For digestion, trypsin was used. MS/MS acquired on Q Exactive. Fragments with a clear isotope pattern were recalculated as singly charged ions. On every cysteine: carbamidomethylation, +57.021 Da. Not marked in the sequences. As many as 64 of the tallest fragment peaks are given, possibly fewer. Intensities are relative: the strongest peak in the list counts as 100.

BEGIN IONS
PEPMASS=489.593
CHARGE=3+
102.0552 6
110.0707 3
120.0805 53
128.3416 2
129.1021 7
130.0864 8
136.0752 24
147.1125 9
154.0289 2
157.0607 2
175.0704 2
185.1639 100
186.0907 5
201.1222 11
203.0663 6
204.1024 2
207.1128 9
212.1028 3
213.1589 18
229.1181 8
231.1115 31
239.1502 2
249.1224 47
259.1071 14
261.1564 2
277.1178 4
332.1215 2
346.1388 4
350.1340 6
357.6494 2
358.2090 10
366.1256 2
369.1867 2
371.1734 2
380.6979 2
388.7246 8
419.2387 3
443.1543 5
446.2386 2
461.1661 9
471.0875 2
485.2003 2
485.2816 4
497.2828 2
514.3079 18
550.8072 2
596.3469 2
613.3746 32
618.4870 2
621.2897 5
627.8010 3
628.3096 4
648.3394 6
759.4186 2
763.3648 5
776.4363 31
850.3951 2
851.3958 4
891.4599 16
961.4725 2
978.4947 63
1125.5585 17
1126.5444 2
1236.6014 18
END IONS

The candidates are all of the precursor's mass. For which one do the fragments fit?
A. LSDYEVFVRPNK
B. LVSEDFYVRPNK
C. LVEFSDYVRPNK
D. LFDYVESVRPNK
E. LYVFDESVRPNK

Candidate C, LVEFSDYVRPNK.

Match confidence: secure, 99%
Assigned peaks:
147.1125 y1
261.1564 y2
358.2090 y3
514.3079 y4
613.3746 y5
776.4363 y6
388.7246 y6(2+)
891.4599 y7
446.2386 y7(2+)
978.4947 y8
1125.5585 y9
627.8010 y10(2+)
213.1589 b2
129.1021 y1-H2O
130.0864 y1-NH3
497.2828 y4-NH3
596.3469 y5-NH3
759.4186 y6-NH3
961.4725 y8-NH3
1236.6014 y10-H2O
185.1639 a2
175.0704 int SD-CO
201.1222 int VE-CO
203.0663 int SD
212.1028 int PN
229.1181 int VE
249.1224 int EF-CO
259.1071 int EF-H2O
277.1178 int EF
332.1215 int FSD-H2O
350.1340 int FSD
366.1256 int SDY
419.2387 int YVR
102.0552 Imm-E
120.0805 Imm-F
136.0752 Imm-Y